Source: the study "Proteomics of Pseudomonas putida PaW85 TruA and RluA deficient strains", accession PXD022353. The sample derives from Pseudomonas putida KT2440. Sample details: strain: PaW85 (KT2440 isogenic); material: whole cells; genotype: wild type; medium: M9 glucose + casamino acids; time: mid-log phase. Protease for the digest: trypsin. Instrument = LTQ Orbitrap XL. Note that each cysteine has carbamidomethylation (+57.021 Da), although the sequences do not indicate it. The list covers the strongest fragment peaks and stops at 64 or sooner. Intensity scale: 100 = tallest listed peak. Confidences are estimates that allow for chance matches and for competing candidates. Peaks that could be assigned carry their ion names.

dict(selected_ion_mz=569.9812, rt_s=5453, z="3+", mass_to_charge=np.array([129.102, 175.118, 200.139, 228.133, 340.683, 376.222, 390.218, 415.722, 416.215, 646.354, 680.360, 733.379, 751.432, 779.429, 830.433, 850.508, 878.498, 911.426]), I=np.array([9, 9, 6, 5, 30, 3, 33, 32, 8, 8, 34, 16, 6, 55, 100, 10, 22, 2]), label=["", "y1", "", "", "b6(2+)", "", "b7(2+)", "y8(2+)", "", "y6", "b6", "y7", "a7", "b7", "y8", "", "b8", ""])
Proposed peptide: HRPAFAVVPSTEAAVR, probability 90%
Mods: none; Error: +0.1 ppm; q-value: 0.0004; From protein: 1-deoxy-D-xylulose 5-phosphate reductoisomerase (dxr, Q88MH4); Protein positions: 56-71; Order not shown by the fragments: H1-A6, T11-V15